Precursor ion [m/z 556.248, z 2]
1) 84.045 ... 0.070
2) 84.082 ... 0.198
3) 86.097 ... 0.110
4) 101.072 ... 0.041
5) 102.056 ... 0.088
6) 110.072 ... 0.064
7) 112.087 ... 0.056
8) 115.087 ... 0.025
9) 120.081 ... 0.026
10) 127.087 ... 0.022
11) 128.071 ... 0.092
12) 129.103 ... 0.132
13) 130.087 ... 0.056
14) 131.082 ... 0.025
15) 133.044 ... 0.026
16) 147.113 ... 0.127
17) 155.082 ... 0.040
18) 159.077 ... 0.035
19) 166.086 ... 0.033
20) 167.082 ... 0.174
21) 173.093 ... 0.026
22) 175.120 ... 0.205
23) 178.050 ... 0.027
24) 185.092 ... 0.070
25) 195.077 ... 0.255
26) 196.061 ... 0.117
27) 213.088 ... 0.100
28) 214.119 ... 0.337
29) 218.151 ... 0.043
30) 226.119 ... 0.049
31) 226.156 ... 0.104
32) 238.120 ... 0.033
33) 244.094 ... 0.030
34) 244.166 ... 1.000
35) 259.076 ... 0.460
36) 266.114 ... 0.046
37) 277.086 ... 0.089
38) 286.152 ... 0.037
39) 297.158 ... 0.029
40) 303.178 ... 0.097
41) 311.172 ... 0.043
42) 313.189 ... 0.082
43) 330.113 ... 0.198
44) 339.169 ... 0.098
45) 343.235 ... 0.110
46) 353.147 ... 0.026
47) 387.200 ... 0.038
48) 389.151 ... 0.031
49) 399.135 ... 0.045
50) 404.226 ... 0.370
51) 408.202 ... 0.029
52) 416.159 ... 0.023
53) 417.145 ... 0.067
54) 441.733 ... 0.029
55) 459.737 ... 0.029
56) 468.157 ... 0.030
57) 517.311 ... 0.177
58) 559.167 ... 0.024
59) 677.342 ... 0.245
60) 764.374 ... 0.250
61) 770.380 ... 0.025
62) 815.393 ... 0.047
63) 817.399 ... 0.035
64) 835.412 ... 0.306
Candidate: EM(ox)ASC(cam)ITQR [near certain, 99%]
Modifications: oxidation on M2 and carbamidomethylation on C5; Chemical formula: C42H74N14O17S2; Share of listed intensity explained: 45%; Bond coverage: 7 of 8; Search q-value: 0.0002; Protein: Pre-rRNA-processing protein TSR2 homolog (TSR2, Q969E8); Measured neutral mass: 1110.481 Da
Annotated peaks: [(84.05, "E-H2O immonium"), (86.10, "L/I immonium"), (101.07, "Q immonium"), (102.06, "a1"), (112.09, "R-NH3 immonium"), (131.08, "internal AS-CO"), (133.04, "C(cam) immonium"), (159.08, "internal AS"), (175.12, "y1"), (213.09, "b2-CH4SO"), (259.08, "b2-H2O"), (277.09, "b2"), (286.15, "y2-NH3"), (303.18, "y2"), (330.11, "b3-H2O"), (387.20, "y3-NH3"), (404.23, "y3"), (417.15, "b4-H2O"), (517.31, "y4"), (677.34, "y5"), (764.37, "y6"), (817.40, "y7-H2O"), (835.41, "y7")]

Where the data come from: Sampled organism(s): Homo sapiens. Experimental condition: time: 7 h; method: label-free. The peptides come from proteins digested with trypsin. The data were collected using HCD fragmentation.